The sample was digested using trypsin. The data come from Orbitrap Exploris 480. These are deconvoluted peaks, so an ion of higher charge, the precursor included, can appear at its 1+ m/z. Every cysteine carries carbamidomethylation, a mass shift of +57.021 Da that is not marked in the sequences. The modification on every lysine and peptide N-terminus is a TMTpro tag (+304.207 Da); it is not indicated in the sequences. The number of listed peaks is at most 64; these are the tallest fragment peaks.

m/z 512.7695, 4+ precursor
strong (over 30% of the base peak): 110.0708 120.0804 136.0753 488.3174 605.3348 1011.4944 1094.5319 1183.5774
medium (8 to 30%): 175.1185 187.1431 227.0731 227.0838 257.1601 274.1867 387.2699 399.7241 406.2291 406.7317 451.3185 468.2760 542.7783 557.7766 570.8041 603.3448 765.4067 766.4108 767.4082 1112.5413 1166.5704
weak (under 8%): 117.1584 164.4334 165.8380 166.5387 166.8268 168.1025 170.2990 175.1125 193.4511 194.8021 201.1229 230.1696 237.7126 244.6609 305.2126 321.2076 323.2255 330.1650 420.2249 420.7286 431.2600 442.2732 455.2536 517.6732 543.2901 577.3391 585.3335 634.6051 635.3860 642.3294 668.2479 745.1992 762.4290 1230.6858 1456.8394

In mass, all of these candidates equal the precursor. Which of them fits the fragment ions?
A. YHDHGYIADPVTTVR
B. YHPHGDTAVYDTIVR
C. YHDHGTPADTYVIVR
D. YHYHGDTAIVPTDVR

Option B. Matched ions (b and y): 4 for A, 13 for B, 7 for C and 4 for D.

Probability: 0.99
Peak assignments: 110.0708 is H immonium; 136.0753 is Y immonium; 175.1185 is y1; 244.6609 is y4 2+; 257.1601 is y2-NH3; 274.1867 is y2; 305.2126 is tag ion; 330.1650 is internal DTI; 387.2699 is y3; 420.2249 is b4 2+; 420.7286 is b4 2+ isotope; 468.2760 is b1; 488.3174 is y4; 577.3391 is a2; 585.3335 is y5-H2O; 603.3448 is y5; 605.3348 is b2; 766.4108 is y6; 1011.4944 is b6; 1094.5319 is b7-H2O; 1112.5413 is b7; 1183.5774 is b8